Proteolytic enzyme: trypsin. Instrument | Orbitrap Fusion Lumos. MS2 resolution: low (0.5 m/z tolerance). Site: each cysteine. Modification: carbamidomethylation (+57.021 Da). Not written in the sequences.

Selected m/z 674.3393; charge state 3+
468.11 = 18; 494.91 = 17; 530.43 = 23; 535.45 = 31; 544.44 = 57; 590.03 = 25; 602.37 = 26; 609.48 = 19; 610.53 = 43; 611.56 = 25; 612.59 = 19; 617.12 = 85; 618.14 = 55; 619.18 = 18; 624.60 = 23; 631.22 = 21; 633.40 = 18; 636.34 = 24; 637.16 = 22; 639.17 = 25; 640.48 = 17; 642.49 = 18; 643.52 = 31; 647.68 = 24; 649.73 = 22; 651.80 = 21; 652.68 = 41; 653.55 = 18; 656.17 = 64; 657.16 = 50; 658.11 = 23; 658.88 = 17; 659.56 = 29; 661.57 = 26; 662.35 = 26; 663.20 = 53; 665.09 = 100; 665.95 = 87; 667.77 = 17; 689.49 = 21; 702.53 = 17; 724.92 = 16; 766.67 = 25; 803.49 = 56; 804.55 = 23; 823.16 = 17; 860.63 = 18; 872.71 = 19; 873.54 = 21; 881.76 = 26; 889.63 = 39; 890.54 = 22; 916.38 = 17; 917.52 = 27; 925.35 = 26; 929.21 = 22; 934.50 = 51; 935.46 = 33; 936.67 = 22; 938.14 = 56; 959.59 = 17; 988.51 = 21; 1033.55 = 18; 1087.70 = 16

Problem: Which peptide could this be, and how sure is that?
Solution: FKTPEDAQAVMNAQTEIK (confidence 0.99)

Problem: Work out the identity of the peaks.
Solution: {"494.91": "b9++", "544.44": "b10++", "617.12": "y11++", "652.68": "y12++", "689.49": "y6", "702.53": "b13++", "766.67": "b14++", "803.49": "y7", "804.55": "y7 M+1", "823.16": "y15++", "873.54": "y16++", "881.76": "b16++", "917.52": "b8", "934.50": "y8", "935.46": "y8 M+1", "988.51": "b9", "1033.55": "y9", "1087.70": "b10"}

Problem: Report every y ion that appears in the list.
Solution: y6, y7, y8, y9, y11, y12, y15 and y16.